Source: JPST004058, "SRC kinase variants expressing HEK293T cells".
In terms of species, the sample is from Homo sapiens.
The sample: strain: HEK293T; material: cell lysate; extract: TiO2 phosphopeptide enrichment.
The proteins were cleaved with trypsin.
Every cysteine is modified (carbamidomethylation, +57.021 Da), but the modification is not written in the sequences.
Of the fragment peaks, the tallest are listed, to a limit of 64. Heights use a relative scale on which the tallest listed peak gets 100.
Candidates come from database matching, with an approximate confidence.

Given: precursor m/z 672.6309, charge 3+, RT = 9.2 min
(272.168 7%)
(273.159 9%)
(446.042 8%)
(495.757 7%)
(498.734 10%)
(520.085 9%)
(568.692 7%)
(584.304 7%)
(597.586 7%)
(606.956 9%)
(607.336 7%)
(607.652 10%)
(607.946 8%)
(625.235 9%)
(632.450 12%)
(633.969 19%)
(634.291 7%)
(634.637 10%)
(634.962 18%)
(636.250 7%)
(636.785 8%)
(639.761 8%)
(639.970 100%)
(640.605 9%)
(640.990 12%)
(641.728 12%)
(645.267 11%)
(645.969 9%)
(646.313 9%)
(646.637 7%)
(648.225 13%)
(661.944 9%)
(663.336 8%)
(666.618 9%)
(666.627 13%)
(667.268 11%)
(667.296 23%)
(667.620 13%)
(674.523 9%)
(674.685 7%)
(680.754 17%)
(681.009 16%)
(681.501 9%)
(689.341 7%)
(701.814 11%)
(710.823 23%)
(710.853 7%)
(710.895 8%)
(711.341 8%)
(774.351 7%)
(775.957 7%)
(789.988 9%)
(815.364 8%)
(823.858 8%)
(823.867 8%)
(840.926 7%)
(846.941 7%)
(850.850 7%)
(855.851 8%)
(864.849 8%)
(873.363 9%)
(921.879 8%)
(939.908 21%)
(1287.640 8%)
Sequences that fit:
* HTTENKPHS(+79.97)PKT(+79.97)PEPR [0.90]
Monoisotopic mass: 2014.8663 Da
Error: +2.3 ppm
Explained intensity: 26%
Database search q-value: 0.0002
Neutral mass: 2014.871 Da
Assignments: 272.17 (y2); 639.97 (precursor-H3PO4³⁺); 666.63 (precursor-H2O³⁺); 710.82 (b12-H3PO4²⁺); 711.34 (b6); 774.35 (y12²⁺); 823.87 (b14-H3PO4²⁺); 939.91 (y15²⁺)